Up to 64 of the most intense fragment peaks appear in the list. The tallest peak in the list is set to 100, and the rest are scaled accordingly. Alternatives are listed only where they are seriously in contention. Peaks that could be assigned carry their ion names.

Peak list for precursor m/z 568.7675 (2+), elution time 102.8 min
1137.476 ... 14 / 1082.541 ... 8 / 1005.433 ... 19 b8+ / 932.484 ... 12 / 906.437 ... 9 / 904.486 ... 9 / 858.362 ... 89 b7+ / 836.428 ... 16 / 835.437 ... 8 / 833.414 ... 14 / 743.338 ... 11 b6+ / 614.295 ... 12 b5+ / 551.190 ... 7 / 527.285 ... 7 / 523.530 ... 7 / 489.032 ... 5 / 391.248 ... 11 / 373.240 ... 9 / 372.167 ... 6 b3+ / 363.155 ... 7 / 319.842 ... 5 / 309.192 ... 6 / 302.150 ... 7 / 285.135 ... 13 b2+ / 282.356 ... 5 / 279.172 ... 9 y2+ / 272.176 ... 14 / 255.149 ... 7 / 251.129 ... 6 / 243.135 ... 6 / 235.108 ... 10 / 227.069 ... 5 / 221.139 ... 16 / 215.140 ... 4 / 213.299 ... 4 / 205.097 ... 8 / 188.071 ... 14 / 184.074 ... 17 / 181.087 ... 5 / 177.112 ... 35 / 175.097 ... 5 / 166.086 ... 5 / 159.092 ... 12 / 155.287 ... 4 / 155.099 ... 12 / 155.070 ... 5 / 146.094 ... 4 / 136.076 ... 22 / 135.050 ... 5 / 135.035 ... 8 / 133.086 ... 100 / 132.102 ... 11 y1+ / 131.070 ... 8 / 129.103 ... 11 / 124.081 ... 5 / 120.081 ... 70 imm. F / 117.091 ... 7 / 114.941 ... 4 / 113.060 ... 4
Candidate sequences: {"FHSEIEDFL": "99%"}
Mods: none
Precursor mass error: +1.6 ppm
Share of listed intensity explained: 31%
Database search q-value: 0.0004
Protein's organism: Homo sapiens
Stretches of unproven order: F1-H2, E4-I5

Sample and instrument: Sample species: Homo sapiens. Experimental condition: material: primary tumor tissue (colon); clinical group: colorectal adenocarcinoma; extract: HLA class I peptides (W6/32 immunoprecipitation). The peptides were not produced by a protease digestion step. Run on Orbitrap Ascend.